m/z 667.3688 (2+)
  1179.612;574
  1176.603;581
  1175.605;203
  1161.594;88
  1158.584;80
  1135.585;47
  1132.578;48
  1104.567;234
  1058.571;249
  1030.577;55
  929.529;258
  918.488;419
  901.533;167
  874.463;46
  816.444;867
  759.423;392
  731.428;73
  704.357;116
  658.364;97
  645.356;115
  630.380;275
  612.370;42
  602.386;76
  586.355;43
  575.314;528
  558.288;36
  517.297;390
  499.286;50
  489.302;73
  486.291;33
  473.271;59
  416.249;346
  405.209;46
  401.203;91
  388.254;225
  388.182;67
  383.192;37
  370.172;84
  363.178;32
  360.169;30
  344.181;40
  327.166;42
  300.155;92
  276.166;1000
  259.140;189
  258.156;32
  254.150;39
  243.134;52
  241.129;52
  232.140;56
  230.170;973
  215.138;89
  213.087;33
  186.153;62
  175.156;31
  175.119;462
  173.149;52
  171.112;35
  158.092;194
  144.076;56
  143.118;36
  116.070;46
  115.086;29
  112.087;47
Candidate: [TMT6plex]-WTIEGIETR
Confidence: near certain, 99%
PTMs: a TMT 6/10/11-plex tag on the N-terminus
Precursor mass error: -0.8 ppm
Backbone bonds with an ion: 8 of 8
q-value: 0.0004
Precursor neutral mass: 1332.723 Da
Ion assignments: {"112.087": "immonium R-NH3", "143.118": "int GI-CO", "158.092": "y1-NH3", "171.112": "int GI", "175.119": "y1", "215.138": "int TI", "230.170": "whole tag", "243.134": "int IE", "258.156": "y2-H2O", "259.140": "y2-NH3", "276.166": "y2", "300.155": "int IEG", "344.181": "int TIE", "388.182": "y3-NH3", "388.254": "a1", "401.203": "int TIEG", "405.209": "y3", "416.249": "b1", "489.302": "a2", "499.286": "b2-H2O", "517.297": "b2", "558.288": "y5-NH3", "575.314": "y5", "602.386": "a3", "612.370": "b3-H2O", "630.380": "b3", "658.364": "parent-H2O++", "704.357": "y6", "731.428": "a4", "759.423": "b4", "816.444": "b5", "901.533": "a6", "918.488": "y8", "929.529": "b6", "1030.577": "a7", "1058.571": "b7"}

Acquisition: The proteins had been digested by trypsin. Note that the instrument was Orbitrap Fusion Lumos.